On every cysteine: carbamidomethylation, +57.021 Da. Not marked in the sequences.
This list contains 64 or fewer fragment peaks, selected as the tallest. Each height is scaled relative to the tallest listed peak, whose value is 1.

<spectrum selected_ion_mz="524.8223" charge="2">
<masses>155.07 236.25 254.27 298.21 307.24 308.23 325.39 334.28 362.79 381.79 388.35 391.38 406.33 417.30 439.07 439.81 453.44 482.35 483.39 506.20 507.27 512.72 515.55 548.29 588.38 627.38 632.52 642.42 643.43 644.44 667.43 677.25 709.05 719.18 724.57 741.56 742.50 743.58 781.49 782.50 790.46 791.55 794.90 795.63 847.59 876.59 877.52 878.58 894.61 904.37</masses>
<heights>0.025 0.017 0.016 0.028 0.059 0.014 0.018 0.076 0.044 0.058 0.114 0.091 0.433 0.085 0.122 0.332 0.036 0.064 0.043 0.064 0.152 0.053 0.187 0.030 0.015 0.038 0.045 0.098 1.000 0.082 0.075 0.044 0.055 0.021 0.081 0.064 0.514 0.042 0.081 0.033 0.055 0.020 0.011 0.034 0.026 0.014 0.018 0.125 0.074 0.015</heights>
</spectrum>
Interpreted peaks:
y1	155.07
y2-H2O	236.25
y2	254.27
b3	307.24
b4-H2O	388.35
b4	406.33
y3	417.30
y7(2+)	439.81
b6	632.52
y5	643.43
y5 isotope	644.44
y6	742.50
y6 isotope	743.58
b7	795.63
b8-H2O	876.59
b8-NH3	877.52
y7	878.58
b8	894.61
Putative IDs:
#1 GLK(+8.01)VPEYVK(+8.01) - 0.99
Modified residues: a heavy SILAC label on K3 and a heavy SILAC label on K9
Chemical formula: C37[13C]12H81N7[15N]4O13
Calculated mass: 1047.6299 Da
Matched intensity: 63%
Backbone bonds with an ion: 6 of 8
Taxon: Staphylococcus aureus
Stretches of unproven order: G1-L2, P5-E6

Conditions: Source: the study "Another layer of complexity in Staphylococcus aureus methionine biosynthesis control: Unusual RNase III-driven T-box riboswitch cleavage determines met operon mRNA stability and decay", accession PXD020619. Sample organism: Staphylococcus aureus subsp. aureus str. Newman. Sample details: strain: Newman; material: cells; medium: chemically defined medium without methionine; treatment: methionine addition after methionine deprivation; dose: 10 mM methionine. Proteolysis: trypsin. Fragment tolerance: 0.5 m/z.